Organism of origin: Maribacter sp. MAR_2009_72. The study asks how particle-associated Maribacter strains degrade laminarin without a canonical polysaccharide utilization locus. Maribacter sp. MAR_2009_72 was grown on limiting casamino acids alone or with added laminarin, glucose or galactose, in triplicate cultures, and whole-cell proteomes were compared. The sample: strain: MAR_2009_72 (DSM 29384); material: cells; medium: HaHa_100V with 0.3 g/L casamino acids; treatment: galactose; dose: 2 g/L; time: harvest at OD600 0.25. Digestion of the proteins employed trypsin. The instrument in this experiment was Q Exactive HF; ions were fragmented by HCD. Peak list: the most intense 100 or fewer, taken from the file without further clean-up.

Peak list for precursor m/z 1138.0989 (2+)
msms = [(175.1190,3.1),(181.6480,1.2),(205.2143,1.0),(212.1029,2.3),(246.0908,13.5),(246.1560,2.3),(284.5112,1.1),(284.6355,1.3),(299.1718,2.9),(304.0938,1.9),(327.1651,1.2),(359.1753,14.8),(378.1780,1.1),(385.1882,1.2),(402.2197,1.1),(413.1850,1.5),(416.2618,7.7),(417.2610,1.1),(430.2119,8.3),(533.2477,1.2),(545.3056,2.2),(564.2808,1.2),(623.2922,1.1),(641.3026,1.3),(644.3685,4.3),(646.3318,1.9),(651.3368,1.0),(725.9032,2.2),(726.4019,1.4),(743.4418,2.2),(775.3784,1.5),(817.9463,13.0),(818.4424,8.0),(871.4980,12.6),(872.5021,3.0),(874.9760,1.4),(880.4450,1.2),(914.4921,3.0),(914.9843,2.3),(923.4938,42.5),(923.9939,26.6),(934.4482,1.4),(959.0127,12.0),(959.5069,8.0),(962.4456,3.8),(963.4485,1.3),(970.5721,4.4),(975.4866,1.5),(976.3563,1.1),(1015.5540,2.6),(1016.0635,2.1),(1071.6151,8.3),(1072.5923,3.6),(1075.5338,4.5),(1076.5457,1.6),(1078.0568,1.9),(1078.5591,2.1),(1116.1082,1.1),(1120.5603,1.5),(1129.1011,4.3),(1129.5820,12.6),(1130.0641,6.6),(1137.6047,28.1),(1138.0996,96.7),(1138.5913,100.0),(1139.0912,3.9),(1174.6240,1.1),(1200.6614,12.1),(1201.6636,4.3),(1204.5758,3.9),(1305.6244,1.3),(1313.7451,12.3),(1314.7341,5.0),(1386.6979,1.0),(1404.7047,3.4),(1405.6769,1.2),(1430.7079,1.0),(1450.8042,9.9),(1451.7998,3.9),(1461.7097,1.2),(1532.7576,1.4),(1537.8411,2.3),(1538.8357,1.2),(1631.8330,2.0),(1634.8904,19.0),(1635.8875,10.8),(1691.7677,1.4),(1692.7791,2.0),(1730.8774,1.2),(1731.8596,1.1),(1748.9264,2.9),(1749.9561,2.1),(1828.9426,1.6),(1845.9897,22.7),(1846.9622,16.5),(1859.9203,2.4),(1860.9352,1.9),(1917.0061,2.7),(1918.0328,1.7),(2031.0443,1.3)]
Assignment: MNIAPNPSHLETVGAVVEGIAR
Posterior probability: 0.99
Also possible: none in contention
Chemical formula: C98H163N29O31S
Cleavages seen: 20 of 21
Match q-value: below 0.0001
Observed mass: 2274.183 Da
Order taken from the database: G19-I20
Annotation: 175.1190 y1; 246.1560 y2; 416.2618 y4; 545.3056 y5; 644.3685 y6; 743.4418 y7; 871.4980 y9; 970.5721 y10; 1071.6151 y11; 1200.6614 y12; 1313.7451 y13; 1450.8042 y14; 725.9032 y14++; 1537.8411 y15; 1634.8904 y16; 817.9463 y16++; 1748.9264 y17; 874.9760 y17++; 1845.9897 y18; 923.4938 y18++; 1917.0061 y19; 959.0127 y19++; 1015.5540 y20++; 1072.5923 y21++; 246.0908 b2; 359.1753 b3; 430.2119 b4; 641.3026 b6; 962.4456 b9; 1075.5338 b10; 1204.5758 b11; 1305.6244 b12; 1404.7047 b13; 1461.7097 b14; 1532.7576 b15; 1631.8330 b16; 1730.8774 b17; 1859.9203 b18; 1828.9426 y18-NH3; 914.4921 y18-H2O++; 413.1850 b4-NH3; 623.2922 b6-H2O; 1386.6979 b13-H2O; 402.2197 a4; 1129.1011 p-H2O++; 1129.5820 p-NH3++; 1138.0996 p++; 212.1029 internal PN; 299.1718 internal NIA; 533.2477 internal PNPSH; 564.2808 internal PSHLE; 646.3318 internal PNPSHL; 417.2610 y4 iso1; 726.4019 y14++ iso1; 818.4424 y16++ iso1; 872.5021 y9 iso1; 923.9939 y18++ iso1; 959.5069 y19++ iso1; 963.4485 b9 iso1; 1016.0635 y20++ iso1; 1076.5457 b10 iso1; 1138.5913 p++ iso1; 1139.0912 p++ iso2; 1201.6636 y12 iso1; 1451.7998 y14 iso1; 1538.8357 y15 iso1; 1635.8875 y16 iso1; 1860.9352 b18 iso1